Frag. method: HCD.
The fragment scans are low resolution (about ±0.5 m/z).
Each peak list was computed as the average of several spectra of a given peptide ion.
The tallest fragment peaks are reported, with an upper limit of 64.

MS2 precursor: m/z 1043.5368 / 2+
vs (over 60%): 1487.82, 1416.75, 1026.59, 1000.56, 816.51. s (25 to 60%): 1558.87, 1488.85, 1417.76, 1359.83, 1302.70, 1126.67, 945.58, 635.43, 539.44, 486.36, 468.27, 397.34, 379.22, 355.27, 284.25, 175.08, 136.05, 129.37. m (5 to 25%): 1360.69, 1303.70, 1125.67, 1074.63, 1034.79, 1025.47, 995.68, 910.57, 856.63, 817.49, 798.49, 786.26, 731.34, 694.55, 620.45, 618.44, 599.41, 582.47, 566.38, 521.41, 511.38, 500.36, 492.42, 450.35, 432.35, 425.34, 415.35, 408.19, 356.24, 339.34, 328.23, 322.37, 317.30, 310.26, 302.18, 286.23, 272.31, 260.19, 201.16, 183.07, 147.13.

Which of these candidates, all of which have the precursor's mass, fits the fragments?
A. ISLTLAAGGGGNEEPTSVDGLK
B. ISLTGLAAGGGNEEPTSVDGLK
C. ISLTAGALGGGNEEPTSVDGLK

It is A, ISLTLAAGGGGNEEPTSVDGLK.

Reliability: 98%
Fragment matches: 147.13 -> y1; 201.16 -> b2; 260.19 -> y2; 286.23 -> a3; 317.30 -> y3; 397.34 -> b4-H2O; 415.35 -> b4; 432.35 -> y4; 500.36 -> a5; 511.38 -> b5-NH3; 582.47 -> b6-NH3; 599.41 -> b6; 618.44 -> y6; 798.49 -> y8-H2O; 816.51 -> y8; 817.49 -> y8 13C; 945.58 -> y9; 995.68 -> b12-NH3; 1034.79 -> p-H2O++; 1074.63 -> y10; 1302.70 -> y13; 1303.70 -> y13 13C; 1359.83 -> y14; 1360.69 -> y14 13C; 1416.75 -> y15; 1417.76 -> y15 13C; 1487.82 -> y16; 1488.85 -> y16 13C; 1558.87 -> y17